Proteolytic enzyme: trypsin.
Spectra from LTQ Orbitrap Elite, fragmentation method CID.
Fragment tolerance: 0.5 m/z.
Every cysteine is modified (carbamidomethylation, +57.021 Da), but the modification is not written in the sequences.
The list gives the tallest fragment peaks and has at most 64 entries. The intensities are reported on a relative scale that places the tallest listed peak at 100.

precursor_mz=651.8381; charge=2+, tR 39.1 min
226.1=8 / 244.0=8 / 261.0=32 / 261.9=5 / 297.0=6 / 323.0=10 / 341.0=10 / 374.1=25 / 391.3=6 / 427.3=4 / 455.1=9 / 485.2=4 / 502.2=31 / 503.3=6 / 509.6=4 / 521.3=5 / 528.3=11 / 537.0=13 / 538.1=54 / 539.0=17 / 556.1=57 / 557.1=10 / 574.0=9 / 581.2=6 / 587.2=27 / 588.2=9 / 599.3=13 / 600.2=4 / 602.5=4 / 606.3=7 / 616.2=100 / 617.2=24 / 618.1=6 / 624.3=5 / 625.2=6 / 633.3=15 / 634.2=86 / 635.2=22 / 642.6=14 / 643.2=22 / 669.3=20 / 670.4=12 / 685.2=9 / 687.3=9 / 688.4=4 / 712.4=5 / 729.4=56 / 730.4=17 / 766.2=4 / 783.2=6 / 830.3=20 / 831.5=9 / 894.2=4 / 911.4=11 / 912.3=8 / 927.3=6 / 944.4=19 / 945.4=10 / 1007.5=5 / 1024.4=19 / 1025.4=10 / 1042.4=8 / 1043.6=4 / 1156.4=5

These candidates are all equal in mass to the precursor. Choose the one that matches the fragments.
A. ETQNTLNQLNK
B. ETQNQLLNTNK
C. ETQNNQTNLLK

A fits best. Matches (b and y ions) = 13 for A, 7 for B and 7 for C.

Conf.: confident
Peaks accounted for: 261.0 (y2); 374.1 (y3); 502.2 (y4); 616.2 (y5); 729.4 (y6); 830.3 (y7); 944.4 (y8); 587.2 (y10++); 574.0 (b5); 687.3 (b6); 1042.4 (b9); 244.0 (y2-NH3); 485.2 (y4-NH3); 599.3 (y5-NH3); 927.3 (y8-NH3); 341.0 (b3-H2O); 455.1 (b4-H2O); 556.1 (b5-H2O); 669.3 (b6-H2O); 783.2 (b7-H2O); 1024.4 (b9-H2O); 642.6 (precursor-H2O++); 503.3 (y4 iso1); 600.2 (y5-NH3 iso1); 617.2 (y5 iso1); 688.4 (b6 iso1); 730.4 (y6 iso1); 831.5 (y7 iso1); 945.4 (y8 iso1)